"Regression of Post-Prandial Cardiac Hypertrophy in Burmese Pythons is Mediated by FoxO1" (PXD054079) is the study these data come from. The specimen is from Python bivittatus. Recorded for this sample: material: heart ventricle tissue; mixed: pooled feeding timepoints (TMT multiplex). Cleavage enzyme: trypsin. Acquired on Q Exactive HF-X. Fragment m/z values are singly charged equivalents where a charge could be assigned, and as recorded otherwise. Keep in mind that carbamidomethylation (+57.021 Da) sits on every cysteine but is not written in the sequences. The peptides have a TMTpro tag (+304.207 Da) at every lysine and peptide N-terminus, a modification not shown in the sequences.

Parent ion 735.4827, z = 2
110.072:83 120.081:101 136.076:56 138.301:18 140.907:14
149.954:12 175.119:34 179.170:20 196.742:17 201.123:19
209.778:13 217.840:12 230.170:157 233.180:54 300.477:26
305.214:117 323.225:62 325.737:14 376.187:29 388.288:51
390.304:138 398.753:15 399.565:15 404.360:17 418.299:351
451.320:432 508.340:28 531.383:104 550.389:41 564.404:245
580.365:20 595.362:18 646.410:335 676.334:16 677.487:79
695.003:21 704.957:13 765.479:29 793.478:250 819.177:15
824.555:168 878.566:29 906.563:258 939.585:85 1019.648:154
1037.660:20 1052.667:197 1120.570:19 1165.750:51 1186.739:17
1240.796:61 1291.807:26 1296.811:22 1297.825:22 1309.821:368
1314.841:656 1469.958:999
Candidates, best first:
#1 ILDFILK - high
PTMs: only the fixed ones | Molecular formula: C59[13C]14H122N10[15N]4O16 | Calculated monoisotopic mass: 1468.9514 Da | Error: -0.4 ppm | Species: Python bivittatus
Annotated peaks: 120.081: imm(F), 305.214: intact tag, 376.187: int LDF, 390.304: a1, 418.299: b1, 451.320: y1, 531.383: b2, 564.404: y2, 646.410: b3, 677.487: y3, 765.479: a4, 793.478: b4, 824.555: y4, 878.566: a5, 906.563: b5, 939.585: y5, 1019.648: b6, 1052.667: y6, 1469.958: prec